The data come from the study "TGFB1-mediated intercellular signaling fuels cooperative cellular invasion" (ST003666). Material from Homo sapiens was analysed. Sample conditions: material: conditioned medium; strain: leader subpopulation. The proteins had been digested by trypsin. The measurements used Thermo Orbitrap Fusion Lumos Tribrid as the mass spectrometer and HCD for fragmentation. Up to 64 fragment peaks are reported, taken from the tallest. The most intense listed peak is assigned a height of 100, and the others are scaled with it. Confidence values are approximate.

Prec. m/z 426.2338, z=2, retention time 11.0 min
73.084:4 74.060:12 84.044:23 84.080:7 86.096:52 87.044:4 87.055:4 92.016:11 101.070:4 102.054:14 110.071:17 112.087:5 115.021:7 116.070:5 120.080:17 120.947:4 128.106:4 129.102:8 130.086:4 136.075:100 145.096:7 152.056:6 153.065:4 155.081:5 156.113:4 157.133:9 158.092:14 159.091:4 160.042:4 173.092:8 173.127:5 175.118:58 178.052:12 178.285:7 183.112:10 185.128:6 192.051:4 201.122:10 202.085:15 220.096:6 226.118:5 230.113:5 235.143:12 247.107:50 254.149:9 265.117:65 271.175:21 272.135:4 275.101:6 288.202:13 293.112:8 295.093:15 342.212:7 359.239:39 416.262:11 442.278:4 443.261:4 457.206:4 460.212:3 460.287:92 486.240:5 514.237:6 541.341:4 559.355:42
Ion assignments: 175.12 -> y1 +R | 288.20 -> y2 +I | 359.24 -> y3 +A | 460.29 -> y4 +T | 559.36 -> y5 +V | 293.11 -> b2 +EY | 158.09 -> y1-17 | 271.18 -> y2-17 | 342.21 -> y3-17 | 442.28 -> y4-18 | 443.26 -> y4-17 | 541.34 -> y5-18 | 275.10 -> b2-18 | 102.05 -> a1 | 265.12 -> a2 | 145.10 -> internal TA-28 | 155.08 -> internal TA-18 | 157.13 -> internal AI-28 | 173.09 -> internal TA | 173.13 -> internal VT-28 | 183.11 -> internal VT-18 | 185.13 -> internal AI | 201.12 -> internal VT | 74.06 -> immonium T | 84.04 -> immonium E-18 | 86.10 -> immonium L/I | 112.09 -> immonium R-17 | 136.08 -> immonium Y
Sequences that fit:
#1 EYVTAIR	99%
Theoretical neutral mass: 850.4549 Da; Precursor mass error: -2.1 ppm; Share of listed intensity explained: 69%; Protein match: Serotransferrin (TF, P02787); Location: 337-343; Order taken from the database: E1-Y2